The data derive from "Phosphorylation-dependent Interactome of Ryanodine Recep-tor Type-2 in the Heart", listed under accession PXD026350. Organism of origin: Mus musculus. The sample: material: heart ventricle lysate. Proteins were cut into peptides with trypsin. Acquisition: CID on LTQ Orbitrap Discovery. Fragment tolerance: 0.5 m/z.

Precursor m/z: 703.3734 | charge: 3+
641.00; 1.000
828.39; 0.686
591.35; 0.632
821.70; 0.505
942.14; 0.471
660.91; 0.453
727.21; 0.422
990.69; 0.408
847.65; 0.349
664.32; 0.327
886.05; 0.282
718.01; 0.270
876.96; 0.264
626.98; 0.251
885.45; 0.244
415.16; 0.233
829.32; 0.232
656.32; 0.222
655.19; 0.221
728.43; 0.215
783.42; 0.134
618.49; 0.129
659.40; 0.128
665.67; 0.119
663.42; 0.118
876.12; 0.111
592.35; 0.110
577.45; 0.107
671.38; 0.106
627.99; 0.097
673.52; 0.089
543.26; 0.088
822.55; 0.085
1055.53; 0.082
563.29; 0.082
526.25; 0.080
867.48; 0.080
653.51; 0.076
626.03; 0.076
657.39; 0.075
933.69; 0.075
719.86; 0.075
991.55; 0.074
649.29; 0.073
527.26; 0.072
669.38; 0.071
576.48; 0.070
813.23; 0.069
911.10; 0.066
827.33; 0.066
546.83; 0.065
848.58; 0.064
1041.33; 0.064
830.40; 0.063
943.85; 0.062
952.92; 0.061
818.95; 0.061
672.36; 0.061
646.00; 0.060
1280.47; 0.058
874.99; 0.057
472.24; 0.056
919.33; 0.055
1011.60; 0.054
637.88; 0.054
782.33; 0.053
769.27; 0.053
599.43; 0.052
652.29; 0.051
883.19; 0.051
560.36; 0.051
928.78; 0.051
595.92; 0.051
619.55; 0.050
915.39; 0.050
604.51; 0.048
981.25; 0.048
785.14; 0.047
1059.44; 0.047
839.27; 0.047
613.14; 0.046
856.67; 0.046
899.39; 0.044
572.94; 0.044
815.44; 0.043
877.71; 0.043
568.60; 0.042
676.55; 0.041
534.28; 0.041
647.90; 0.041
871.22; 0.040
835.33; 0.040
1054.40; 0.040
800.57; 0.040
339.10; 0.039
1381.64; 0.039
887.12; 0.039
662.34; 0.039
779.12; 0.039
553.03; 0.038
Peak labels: y5 = 415.16, y6 = 543.26, y7 = 656.32, y9 = 828.39, y12²⁺ = 599.43, y13²⁺ = 664.32, y15²⁺ = 821.70, y16²⁺ = 885.45, y17²⁺ = 942.14, y18²⁺ = 990.69, y18³⁺ = 660.91, b3 = 339.10, b6 = 782.33, b9²⁺ = 591.35, b10 = 1280.47, b10²⁺ = 641.00, b11 = 1381.64, b13²⁺ = 783.42, b14²⁺ = 847.65, b15²⁺ = 876.12, b17²⁺ = 952.92, y6-NH3 = 526.25, b12-H2O²⁺ = 718.01, y8 or b12²⁺ = 727.21, y7 M+1 = 657.39, y9 M+1 = 829.32
Call: [Carbamidomethyl]-APIQWEERNVTAIQGPGGK [moderate]
Precursor neutral mass: 2107.098 Da